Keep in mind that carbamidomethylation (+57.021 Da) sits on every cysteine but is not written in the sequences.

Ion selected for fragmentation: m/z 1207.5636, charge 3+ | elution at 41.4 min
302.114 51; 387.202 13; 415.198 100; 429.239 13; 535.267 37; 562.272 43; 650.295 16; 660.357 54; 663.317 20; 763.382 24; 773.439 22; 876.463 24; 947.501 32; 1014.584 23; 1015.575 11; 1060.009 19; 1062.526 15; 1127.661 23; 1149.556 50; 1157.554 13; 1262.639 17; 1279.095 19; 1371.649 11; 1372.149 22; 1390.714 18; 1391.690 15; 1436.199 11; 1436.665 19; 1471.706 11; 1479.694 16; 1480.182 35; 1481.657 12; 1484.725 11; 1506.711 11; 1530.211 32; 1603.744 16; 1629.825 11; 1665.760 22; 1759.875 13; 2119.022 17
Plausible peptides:
1. GN[Ammonia-loss]FLFTSESVNEGHPDKICDQISDAILDSCLR, moderate, 70%
Observed mass: 3619.669 Da
Ion assignments: {"302.11": "b3", "387.20": "a4", "415.20": "b4", "429.24": "internal ILDS", "535.27": "y4", "562.27": "b5", "650.30": "y5", "663.32": "b6", "763.38": "y6", "876.46": "y7", "947.50": "y8", "1060.01": "y18++", "1062.53": "y9", "1149.56": "y10", "1262.64": "y11", "1371.65": "y24++", "1372.15": "y24++ isotope", "1390.71": "y12", "1479.69": "y26++", "1530.21": "y27++", "1603.74": "y28++", "1665.76": "y14", "2119.02": "y18"}

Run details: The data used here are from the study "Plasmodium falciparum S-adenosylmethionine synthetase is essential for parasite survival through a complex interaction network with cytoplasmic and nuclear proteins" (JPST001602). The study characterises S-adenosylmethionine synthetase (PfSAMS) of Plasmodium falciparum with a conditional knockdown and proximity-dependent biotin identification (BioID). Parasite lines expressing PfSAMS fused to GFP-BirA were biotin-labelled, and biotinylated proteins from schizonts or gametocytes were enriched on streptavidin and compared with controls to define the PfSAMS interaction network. Conditions of this sample: organism: Plasmodium falciparum; strain: NF54; extract: streptavidin pull-down of biotinylated proteins; method: nanoLC-MS/MS Orbitrap Exploris 480 DDA positive mode. The enzyme used for digestion was trypsin. Fragmentation was done with HCD.